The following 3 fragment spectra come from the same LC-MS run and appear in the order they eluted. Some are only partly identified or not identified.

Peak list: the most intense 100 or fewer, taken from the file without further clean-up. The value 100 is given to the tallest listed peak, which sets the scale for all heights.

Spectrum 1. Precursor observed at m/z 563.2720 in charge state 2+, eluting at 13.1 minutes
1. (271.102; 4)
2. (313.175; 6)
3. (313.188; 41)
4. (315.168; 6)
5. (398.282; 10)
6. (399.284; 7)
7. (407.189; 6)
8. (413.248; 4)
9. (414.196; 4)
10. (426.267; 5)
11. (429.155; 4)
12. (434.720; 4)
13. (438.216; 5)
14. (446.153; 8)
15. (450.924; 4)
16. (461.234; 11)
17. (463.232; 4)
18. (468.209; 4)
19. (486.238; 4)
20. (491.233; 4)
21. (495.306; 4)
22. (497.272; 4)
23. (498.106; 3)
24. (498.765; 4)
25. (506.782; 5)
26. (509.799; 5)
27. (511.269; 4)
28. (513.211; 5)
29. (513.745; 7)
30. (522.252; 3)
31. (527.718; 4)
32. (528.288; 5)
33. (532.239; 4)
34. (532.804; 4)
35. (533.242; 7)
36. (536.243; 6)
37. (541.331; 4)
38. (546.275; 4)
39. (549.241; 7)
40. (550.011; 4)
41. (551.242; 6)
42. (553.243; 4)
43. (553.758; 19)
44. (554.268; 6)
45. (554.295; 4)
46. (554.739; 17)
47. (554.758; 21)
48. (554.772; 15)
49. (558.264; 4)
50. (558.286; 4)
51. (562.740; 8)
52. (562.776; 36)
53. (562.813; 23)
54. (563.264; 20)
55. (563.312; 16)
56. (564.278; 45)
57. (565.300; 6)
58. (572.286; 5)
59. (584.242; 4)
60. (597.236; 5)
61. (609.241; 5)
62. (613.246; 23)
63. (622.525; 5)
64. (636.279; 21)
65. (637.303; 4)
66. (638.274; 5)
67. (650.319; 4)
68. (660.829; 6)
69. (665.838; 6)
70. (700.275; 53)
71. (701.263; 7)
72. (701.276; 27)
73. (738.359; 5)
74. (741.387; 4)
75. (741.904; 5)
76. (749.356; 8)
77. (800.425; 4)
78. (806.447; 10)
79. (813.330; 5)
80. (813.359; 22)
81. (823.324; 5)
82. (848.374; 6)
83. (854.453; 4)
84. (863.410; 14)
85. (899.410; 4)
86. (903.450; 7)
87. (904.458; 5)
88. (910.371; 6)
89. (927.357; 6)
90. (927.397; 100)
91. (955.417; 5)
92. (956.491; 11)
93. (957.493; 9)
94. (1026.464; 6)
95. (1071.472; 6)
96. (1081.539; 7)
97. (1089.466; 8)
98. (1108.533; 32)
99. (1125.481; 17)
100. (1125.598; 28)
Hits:
  VVNISSM(ox)M(ox)GR	near certain, 98%
Formula: C44H80N14O16S2 | Calculated monoisotopic mass: 1124.5318 Da | Taxon: Bos taurus | Precursor neutral mass: 1124.529 Da | Residues the ladder does not order: S6-R10
Assignments:
313.188: b3
315.168: internal-NIS
407.189: y7++
426.267: b4
513.745: y9++
549.241: y5-CH4SO
554.268: parent-H2O++
554.758: parent-NH3++
613.246: y5
636.279: y6-CH4SO
700.275: y6
701.276: y6 isotope
749.356: y7-CH4SO
813.359: y7
910.371: y8-NH3
927.397: y8
1026.464: y9

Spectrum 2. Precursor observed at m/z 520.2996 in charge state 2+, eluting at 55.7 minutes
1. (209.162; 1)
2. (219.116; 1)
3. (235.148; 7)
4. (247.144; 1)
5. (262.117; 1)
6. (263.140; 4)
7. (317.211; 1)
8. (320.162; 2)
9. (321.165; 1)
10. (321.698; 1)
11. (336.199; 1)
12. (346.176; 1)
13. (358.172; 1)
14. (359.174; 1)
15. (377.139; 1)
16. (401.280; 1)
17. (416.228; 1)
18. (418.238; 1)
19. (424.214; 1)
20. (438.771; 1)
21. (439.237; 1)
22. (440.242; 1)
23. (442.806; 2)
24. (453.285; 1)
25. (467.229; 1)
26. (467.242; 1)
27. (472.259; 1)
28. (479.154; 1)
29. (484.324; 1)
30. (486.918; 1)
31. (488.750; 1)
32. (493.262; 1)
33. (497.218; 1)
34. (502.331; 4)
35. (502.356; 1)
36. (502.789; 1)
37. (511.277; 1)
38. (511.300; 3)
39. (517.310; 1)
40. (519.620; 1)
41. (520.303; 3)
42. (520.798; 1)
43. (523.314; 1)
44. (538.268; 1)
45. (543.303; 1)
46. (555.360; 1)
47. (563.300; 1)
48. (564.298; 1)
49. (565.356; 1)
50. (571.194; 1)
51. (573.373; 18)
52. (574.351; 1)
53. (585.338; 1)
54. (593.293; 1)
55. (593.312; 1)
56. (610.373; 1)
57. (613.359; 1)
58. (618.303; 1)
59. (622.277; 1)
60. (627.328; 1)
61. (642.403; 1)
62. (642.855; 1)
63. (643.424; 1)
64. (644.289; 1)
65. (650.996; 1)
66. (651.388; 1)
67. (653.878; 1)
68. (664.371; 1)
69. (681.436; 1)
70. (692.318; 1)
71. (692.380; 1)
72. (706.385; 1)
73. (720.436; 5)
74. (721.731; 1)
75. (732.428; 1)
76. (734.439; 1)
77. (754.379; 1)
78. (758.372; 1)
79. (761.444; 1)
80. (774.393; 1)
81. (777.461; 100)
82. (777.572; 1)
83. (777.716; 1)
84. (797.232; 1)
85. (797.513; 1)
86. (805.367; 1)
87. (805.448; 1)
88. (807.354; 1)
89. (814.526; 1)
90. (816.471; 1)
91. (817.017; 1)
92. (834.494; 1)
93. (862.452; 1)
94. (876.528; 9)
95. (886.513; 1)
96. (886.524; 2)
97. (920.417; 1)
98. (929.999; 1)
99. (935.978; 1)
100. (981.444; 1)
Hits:
  VYLFLQTR	toss-up, 60%
Precursor neutral mass: 1038.585 Da
Assignments:
235.148: a2
263.140: b2
511.300: parent-H2O++
517.310: y4
520.303: parent++
664.371: y5
777.461: y6

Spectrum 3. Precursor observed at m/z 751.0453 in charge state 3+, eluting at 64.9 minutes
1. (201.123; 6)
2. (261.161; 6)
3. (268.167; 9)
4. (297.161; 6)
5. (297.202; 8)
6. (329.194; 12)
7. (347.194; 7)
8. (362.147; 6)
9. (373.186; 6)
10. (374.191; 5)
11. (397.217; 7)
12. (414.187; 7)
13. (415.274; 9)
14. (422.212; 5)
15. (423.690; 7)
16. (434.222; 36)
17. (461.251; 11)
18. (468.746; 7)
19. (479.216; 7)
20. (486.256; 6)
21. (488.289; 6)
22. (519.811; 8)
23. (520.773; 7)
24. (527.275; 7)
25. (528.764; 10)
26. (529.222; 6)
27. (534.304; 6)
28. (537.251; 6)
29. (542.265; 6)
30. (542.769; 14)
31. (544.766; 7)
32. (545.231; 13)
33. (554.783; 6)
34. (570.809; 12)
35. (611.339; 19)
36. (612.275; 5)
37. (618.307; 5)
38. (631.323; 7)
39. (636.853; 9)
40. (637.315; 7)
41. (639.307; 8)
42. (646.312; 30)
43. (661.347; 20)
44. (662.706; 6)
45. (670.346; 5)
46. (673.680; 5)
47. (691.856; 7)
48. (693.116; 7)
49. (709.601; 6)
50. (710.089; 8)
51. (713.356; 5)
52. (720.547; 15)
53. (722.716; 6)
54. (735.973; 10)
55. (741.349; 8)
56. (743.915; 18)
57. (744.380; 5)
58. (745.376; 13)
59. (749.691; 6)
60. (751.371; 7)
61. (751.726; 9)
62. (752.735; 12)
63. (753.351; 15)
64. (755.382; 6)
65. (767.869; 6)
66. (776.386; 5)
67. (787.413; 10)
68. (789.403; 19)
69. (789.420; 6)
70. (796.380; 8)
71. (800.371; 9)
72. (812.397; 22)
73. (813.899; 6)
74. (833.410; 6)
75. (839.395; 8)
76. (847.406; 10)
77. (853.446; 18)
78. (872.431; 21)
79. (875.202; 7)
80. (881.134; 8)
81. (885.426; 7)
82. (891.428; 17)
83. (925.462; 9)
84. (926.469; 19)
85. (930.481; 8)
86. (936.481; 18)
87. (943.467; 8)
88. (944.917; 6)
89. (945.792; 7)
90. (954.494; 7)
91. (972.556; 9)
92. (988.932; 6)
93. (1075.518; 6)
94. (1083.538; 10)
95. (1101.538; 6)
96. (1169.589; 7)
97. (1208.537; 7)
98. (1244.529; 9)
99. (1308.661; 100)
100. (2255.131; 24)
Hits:
  LTVTDVNEAPQFFQQVSEAK	very likely, 90%
Formula: C100H155N25O34 | Calculated monoisotopic mass: 2250.1168 Da | Taxon: Bos taurus | Precursor neutral mass: 2250.114 Da | Residues the ladder does not order: L1-E8, P10-Q11, Q15-V16, E18-K20
Assignments:
201.123: y2-NH3
347.194: y3
373.186: internal-PQF
434.222: y4
468.746: y8++
542.265: y9++
611.339: b6-H2O
646.312: y11-NH3++
661.347: y6
745.376: parent-NH3+++
789.403: y7
872.431: b8
925.462: b9-H2O
936.481: y8
943.467: b9
1083.538: y9
1308.661: y11

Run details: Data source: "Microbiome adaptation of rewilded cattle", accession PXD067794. Taxonomy: Bos taurus. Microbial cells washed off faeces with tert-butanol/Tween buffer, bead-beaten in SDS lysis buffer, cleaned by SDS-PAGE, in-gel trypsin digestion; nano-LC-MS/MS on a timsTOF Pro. Digestion of the proteins employed trypsin. Acquisition was done on timsTOF Pro.